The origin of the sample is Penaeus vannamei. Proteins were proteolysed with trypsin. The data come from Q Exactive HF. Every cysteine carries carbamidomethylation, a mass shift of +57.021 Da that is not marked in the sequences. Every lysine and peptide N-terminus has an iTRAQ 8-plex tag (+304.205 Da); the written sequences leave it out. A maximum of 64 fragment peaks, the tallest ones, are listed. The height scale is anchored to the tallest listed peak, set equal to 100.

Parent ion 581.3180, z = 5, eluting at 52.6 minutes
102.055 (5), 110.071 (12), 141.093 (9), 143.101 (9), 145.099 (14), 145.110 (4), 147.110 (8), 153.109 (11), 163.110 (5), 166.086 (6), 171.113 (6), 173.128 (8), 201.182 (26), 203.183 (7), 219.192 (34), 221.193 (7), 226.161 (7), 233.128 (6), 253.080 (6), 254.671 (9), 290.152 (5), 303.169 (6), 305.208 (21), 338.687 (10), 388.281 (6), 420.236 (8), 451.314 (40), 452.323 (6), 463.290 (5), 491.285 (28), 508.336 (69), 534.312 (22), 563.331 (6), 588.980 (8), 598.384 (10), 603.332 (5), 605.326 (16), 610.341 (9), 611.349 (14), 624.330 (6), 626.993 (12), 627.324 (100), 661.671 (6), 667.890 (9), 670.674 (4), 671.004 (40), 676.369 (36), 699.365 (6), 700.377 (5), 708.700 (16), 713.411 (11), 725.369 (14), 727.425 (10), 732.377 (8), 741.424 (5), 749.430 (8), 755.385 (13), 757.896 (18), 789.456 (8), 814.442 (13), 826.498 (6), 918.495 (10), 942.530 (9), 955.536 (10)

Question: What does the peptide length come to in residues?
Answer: 18 residues long.

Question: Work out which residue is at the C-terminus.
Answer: Lysine (K).

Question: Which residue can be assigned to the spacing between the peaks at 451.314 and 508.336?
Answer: Subtraction gives 57.022, which matches the residue mass of glycine (G) (57.021).

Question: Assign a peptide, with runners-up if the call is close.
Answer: DGFIDKDDLHDMLASLGK - 99%

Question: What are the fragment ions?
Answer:
110.07,imm. H
171.11,internal LG
226.16,y1++
254.67,y2++
305.21,tag ion
420.24,b1
451.31,y1
508.34,y2
588.98,b10+++
624.33,b3
627.32,b11+++
671.00,b12+++
700.38,b7++
708.70,b13+++
732.38,b14+++
757.90,b8++
814.44,b9++

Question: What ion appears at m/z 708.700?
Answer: The ion observed at m/z 708.700 is b13+++. It represents the first 13 residues (DGFIDKDDLHDML), charge 3+.

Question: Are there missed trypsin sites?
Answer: 1, namely after K6.

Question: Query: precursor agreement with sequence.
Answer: With a calculated m/z of 581.3208, the error comes to -4.7 ppm.

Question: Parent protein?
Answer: Putative myosin regulatory light chain 2 smooth muscle (C7M84_016912, A0A423SLL0), residues 46 to 63.